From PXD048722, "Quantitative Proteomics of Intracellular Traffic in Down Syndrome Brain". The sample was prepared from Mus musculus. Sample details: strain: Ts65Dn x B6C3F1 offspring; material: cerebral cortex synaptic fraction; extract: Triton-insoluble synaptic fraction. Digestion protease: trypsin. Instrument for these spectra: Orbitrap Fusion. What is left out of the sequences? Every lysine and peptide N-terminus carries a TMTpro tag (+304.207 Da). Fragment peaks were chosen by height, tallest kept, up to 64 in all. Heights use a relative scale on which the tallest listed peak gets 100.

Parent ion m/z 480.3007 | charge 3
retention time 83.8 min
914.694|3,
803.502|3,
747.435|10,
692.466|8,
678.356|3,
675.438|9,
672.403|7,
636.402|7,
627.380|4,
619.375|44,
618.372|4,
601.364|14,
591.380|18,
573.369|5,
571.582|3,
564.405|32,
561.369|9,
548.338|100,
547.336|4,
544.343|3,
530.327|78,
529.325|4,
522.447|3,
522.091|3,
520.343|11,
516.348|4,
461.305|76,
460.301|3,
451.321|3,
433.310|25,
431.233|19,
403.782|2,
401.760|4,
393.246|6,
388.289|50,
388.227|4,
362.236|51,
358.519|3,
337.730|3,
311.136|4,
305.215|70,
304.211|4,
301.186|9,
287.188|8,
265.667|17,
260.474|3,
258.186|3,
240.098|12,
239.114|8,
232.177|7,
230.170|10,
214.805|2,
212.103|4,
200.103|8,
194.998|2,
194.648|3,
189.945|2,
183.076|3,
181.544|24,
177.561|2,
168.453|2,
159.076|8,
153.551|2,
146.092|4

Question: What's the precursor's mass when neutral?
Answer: Multiplying (m/z − 1.00728) by 3 gives a neutral mass of 1437.880 Da.

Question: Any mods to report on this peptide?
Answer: No reportable modification.

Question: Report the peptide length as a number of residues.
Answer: Number of residues: 8.

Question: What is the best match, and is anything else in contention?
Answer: GVSAQQKL
Match probability: 0.99
Other candidates: none

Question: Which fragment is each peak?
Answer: 564.41 [y2], 692.47 [y3], 362.24 [b1], 461.31 [b2], 548.34 [b3], 619.38 [b4], 747.44 [b5], 675.44 [y3-NH3], 803.50 [y4-NH3], 530.33 [b3-H2O], 601.36 [b4-H2O], 433.31 [a2], 520.34 [a3], 591.38 [a4], 159.08 [int. SA], 200.10 [int. AQ], 561.37 [int. QK], 305.22 [whole tag]